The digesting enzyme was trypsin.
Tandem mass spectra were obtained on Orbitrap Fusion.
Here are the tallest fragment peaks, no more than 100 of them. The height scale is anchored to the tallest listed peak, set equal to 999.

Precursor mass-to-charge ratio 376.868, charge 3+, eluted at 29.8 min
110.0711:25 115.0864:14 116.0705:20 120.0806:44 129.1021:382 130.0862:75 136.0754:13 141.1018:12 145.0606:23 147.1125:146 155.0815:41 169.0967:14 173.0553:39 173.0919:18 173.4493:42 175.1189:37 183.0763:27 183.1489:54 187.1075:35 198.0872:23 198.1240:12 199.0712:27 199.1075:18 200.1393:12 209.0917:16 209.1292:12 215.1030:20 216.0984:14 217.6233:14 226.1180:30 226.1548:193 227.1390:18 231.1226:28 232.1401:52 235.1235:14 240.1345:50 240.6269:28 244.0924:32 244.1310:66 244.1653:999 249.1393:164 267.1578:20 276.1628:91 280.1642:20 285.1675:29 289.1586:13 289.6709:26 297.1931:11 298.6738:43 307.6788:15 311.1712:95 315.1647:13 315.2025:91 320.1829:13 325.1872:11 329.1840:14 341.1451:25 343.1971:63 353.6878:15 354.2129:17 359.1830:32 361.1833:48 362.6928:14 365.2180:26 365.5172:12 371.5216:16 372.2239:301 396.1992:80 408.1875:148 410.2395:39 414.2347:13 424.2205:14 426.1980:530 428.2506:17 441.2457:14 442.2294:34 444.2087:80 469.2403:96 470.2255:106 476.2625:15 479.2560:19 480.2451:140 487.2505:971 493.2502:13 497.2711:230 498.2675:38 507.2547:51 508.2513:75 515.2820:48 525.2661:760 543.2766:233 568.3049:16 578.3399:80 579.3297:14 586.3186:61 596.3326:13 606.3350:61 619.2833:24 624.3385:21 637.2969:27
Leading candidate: EAKDVVDGAPK
ID confidence: 99%
Modified residues: none | Chemical formula: C48H81N13O18 | Theoretical neutral mass: 1127.5823 Da | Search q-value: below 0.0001 | Measured neutral mass: 1127.582 Da | Order not shown by the fragments: E1-K3
Fragment annotation: 129.1021 -> y1-H2O | 130.0862 -> y1-NH3 | 141.1018 -> internal-AP-CO | 145.0606 -> internal-DG-CO | 147.1125 -> y1 | 169.0967 -> internal-AP | 173.0553 -> internal-DG | 173.0919 -> a2 | 183.0763 -> b2-H2O | 187.1075 -> internal-DV-CO | 200.1393 -> internal-AK | 215.1030 -> internal-DV | 226.1180 -> internal-GAP | 226.1548 -> y2-H2O | 227.1390 -> y2-NH3 | 235.1235 -> y5-H2O^2 | 244.0924 -> internal-DGA | 244.1310 -> y5^2 | 244.1653 -> y2 | 297.1931 -> y3-H2O | 311.1712 -> b3-H2O | 315.1647 -> internal-AKD | 315.2025 -> y3 | 329.1840 -> b3 | 341.1451 -> internal-DGAP | 343.1971 -> y7^2 | 354.2129 -> y4-H2O | 372.2239 -> y4 | 414.2347 -> internal-AKDV | 426.1980 -> b4-H2O | 444.2087 -> b4 | 469.2403 -> y5-H2O | 470.2255 -> y5-NH3 | 487.2505 -> y5 | 515.2820 -> a5 | 525.2661 -> b5-H2O | 543.2766 -> b5 | 568.3049 -> y6-H2O | 586.3186 -> y6 | 624.3385 -> b6-H2O